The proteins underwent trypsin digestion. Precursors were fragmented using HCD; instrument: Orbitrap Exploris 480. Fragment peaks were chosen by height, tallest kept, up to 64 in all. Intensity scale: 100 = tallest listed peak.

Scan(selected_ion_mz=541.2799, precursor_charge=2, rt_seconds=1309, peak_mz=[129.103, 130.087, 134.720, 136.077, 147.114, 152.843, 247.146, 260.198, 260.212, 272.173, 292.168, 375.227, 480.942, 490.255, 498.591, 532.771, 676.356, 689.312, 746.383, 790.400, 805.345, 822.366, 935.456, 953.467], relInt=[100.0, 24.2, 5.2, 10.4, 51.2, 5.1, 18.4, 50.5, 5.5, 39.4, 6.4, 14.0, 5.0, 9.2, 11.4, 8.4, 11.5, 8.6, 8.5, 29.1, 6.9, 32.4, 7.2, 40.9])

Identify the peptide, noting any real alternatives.
KYNSVDDLK (prob. 99%)

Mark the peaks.
  147.114 y1
  260.198 y2
  375.227 y3
  490.255 y4
  676.356 y6
  790.400 y7
  953.467 y8
  292.168 b2
  822.366 b7
  935.456 b8
  129.103 y1-H2O
  130.087 y1-NH3
  805.345 b7-NH3
  532.771 precursor-NH3^2+
  136.077 imm Y

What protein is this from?
DNA topoisomerase 2 (LOC113498195, A0A7E5W079), residues 525 to 533.

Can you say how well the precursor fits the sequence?
m/z (calc) = 541.2798; error = +0.1 ppm.

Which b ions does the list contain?
b2, b7 and b8.

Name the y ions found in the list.
y1, y2, y3, y4, y6, y7 and y8.